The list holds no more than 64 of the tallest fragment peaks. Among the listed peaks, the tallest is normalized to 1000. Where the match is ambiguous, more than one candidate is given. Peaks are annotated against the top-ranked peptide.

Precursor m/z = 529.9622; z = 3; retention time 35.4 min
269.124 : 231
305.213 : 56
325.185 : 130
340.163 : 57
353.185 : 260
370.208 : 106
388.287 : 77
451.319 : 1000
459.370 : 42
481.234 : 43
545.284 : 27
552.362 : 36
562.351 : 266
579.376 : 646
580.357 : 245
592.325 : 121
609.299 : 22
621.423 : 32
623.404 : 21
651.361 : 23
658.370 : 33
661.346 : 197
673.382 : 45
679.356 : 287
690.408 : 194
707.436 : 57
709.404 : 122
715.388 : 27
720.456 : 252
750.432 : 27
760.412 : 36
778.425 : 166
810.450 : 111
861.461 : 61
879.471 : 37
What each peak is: 305.21 (cleaved tag); 451.32 (y1); 562.35 (y2-H2O); 580.36 (y2); 592.33 (b3); 651.36 (a4); 661.35 (b4-H2O); 679.36 (b4); 709.40 (y3); 750.43 (a5); 760.41 (b5-H2O); 778.43 (b5); 810.45 (y4); 861.46 (b6-H2O); 879.47 (b6)
Peptide call: [+304.2071]-GTESVTEEK[+304.2071] [high]
Mods: a TMTpro tag on the N-terminus and a TMTpro tag on K9
Calculated monoisotopic mass: 1586.8649 Da
Source protein: Signal transducer and activator of transcription 6 (STAT6, P42226)
Location: 375-383
Protein's organism: Homo sapiens
Observed mass: 1586.865 Da
Residues whose order the peaks leave open: G1-E3

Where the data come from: Material from Homo sapiens was analysed. Sample conditions: run type: fraction series; extract: whole proteome (no phospho-enrichment); tmt channels: vehicle (DMSO) or ALK inhibitor (AL1), monoculture or coculture with fibroblasts, 4 replicates each; fraction: 06. Proteins were subjected to digestion with trypsin. Measured on Q Exactive.